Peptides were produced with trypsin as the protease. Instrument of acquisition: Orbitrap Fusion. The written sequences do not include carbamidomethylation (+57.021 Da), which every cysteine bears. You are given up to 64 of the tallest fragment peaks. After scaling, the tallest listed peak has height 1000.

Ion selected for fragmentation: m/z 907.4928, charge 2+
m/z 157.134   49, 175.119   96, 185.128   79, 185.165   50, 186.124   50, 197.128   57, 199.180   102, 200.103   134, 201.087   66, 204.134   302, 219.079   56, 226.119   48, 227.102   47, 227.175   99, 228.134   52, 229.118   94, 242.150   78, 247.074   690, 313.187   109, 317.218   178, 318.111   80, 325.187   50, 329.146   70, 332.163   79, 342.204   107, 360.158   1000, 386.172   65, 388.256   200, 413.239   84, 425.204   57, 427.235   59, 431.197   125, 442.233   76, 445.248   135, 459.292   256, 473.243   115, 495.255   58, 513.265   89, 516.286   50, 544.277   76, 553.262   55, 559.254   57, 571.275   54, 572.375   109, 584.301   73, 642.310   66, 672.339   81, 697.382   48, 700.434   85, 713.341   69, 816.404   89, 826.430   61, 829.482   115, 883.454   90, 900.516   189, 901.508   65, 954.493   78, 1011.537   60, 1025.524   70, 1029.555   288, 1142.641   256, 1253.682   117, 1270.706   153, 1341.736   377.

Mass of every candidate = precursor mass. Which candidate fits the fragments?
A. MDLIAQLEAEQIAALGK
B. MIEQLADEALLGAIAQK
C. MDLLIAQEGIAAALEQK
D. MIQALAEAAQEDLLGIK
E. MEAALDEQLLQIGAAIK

Answer: A (MDLIAQLEAEQIAALGK). Matched b and y ions: 17 for A, 2 for B, 6 for C, 1 for D and 3 for E.

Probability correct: 99%
Marked peaks:
* 204.13 = y2+
* 317.22 = y3+
* 388.26 = y4+
* 459.29 = y5+
* 572.38 = y6+
* 700.43 = y7+
* 829.48 = y8+
* 900.52 = y9+
* 1029.56 = y10+
* 1142.64 = y11+
* 1270.71 = y12+
* 1341.74 = y13+
* 247.07 = b2+
* 360.16 = b3+
* 473.24 = b4+
* 544.28 = b5+
* 672.34 = b6+
* 186.12 = y2-H2O+
* 1011.54 = y10-H2O+
* 1253.68 = y12-NH3+
* 219.08 = a2+
* 332.16 = a3+
* 445.25 = a4+
* 516.29 = a5+
* 157.13 = internal IA-CO
* 185.13 = internal IA
* 199.18 = internal LI-CO
* 200.10 = internal AQ
* 201.09 = internal EA
* 227.18 = internal LI
* 229.12 = internal DL
* 242.15 = internal QL
* 313.19 = internal IAQ
* 329.15 = internal AEQ
* 342.20 = internal DLI
* 413.24 = internal DLIA
* 442.23 = internal AQLE